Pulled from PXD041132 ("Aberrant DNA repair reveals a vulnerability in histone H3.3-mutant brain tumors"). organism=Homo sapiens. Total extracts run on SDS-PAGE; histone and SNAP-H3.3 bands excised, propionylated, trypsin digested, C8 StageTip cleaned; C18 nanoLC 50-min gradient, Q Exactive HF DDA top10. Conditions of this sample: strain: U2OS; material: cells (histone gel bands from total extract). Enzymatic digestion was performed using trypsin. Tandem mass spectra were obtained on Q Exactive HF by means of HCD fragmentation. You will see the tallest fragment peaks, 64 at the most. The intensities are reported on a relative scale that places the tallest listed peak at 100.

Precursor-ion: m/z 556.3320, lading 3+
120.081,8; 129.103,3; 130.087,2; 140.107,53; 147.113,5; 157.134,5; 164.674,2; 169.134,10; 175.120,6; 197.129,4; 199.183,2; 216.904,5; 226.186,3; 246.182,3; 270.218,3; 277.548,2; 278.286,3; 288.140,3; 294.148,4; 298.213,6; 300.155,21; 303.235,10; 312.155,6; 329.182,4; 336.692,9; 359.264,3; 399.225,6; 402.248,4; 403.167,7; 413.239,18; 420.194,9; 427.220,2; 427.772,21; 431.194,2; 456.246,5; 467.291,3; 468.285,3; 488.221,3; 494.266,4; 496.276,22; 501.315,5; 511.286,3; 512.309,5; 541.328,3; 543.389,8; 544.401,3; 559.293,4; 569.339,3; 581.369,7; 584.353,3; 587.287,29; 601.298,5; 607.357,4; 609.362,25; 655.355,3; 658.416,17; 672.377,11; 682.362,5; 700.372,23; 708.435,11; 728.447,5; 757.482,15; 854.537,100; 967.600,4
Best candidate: MGVDK(+56.03)IIPVDK(+56.03)LVK
ID confidence: fairly confident
Modified residues: propionylation on K5 and propionylation on K11
Chemical formula: C77H135N17O21S
Bond coverage: 11 of 13
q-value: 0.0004
Protein match: Microtubule-associated protein RP/EB family member 1 (MAPRE1, Q15691)
Protein's organism: Homo sapiens
Observed mass: 1665.974 Da
Stretches of unproven order: M1-V3
Interpreted peaks: 129.10 = y1-H2O; 130.09 = y1-NH3; 147.11 = y1; 169.13 = internal-PV-CO; 197.13 = internal-PV; 246.18 = y2; 270.22 = internal-K(+56.03)I-CO; 288.14 = b3; 294.15 = b5(2+); 298.21 = internal-K(+56.03)I; 300.16 = internal-DK(+56.03); 312.16 = internal-PVD; 359.26 = y3; 399.23 = internal-VDK(+56.03); 403.17 = b4; 413.24 = internal-DK(+56.03)I; 427.77 = y7(2+); 456.25 = internal-GVDK(+56.03); 496.28 = internal-PVDK(+56.03); 512.31 = internal-VDK(+56.03)I; 543.39 = y4; 559.29 = a5; 587.29 = b5; 609.36 = internal-PVDK(+56.03)L; 658.42 = y5; 672.38 = a6; 682.36 = b6-H2O; 700.37 = b6; 708.44 = internal-PVDK(+56.03)LV; 757.48 = y6; 854.54 = y7